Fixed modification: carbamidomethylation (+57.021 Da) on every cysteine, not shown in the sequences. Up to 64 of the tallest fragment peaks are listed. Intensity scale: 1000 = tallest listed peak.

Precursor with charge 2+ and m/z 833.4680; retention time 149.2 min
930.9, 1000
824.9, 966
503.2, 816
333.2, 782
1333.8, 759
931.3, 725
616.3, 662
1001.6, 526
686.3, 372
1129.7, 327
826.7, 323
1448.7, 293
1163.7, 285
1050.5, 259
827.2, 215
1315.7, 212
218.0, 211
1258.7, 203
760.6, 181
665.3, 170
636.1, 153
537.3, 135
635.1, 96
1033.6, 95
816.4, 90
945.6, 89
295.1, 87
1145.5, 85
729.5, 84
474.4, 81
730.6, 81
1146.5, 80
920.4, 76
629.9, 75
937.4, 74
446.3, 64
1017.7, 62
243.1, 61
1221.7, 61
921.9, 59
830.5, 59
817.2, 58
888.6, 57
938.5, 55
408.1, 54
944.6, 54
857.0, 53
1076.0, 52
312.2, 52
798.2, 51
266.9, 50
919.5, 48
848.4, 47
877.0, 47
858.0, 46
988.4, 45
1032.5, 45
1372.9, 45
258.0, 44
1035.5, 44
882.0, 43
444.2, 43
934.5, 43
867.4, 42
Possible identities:
1. FFLEQGNTILGLDAK (confidence 0.99)
Calculated mass: 1664.8774 Da
Precursor mass error: +26.4 ppm
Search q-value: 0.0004
From protein: Extracellular solute-binding protein, family 7 (dsmv_1824, S7TYM9)
Location: 287-301
Measured neutral mass: 1664.921 Da
Assignments: 218.0: y2 | 333.2: y3 | 446.3: y4 | 503.2: y5 | 616.3: y6 | 729.5: y7 | 830.5: y8 | 944.6: y9 | 1001.6: y10 | 1129.7: y11 | 1258.7: y12 | 629.9: y12²⁺ | 686.3: y13²⁺ | 295.1: b2 | 408.1: b3 | 537.3: b4 | 665.3: b5 | 937.4: b8 | 1050.5: b9 | 1163.7: b10 | 1333.8: b12 | 1448.7: b13 | 919.5: b8-H2O | 920.4: b8-NH3 | 1032.5: b9-H2O | 1145.5: b10-H2O | 1315.7: b12-H2O | 824.9: precursor-H2O²⁺ | 938.5: b8 M+1

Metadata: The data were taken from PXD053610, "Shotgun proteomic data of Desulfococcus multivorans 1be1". Taxonomy: Desulfococcus multivorans DSM 2059. Sample conditions: strain: 1be1 (DSM 2059); material: cells; extract: whole-cell lysate, tryptic digest (soluble proteins, shotgun). The proteins underwent trypsin digestion. The mass spectrometer was Bruker Daltonics amaZon series. MS2 resolution: low (0.5 m/z tolerance).